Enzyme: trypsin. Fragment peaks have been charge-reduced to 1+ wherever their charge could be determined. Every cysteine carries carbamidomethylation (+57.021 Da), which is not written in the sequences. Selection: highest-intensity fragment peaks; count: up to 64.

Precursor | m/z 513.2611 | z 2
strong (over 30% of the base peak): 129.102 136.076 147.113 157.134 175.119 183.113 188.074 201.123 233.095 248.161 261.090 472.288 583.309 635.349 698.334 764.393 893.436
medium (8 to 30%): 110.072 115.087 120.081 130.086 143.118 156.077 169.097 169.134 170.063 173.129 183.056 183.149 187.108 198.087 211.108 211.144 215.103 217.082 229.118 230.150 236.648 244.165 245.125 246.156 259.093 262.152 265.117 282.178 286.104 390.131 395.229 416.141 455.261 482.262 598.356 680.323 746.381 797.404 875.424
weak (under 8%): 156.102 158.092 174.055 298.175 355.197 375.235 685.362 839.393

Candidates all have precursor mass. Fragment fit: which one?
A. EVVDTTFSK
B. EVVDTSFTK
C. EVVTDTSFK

B fits best.

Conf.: 99%
Fragment ions: 201.123 is a2, 129.102 is y1-H2O, 698.334 is y6, 583.309 is y5, 147.113 is y1, 248.161 is y2, 797.404 is y7, 120.081 is imm F, 130.086 is y1-NH3, 482.262 is y4, 680.323 is y6-H2O, 395.229 is y3, 229.118 is b2, 211.108 is b2-H2O, 230.150 is y2-H2O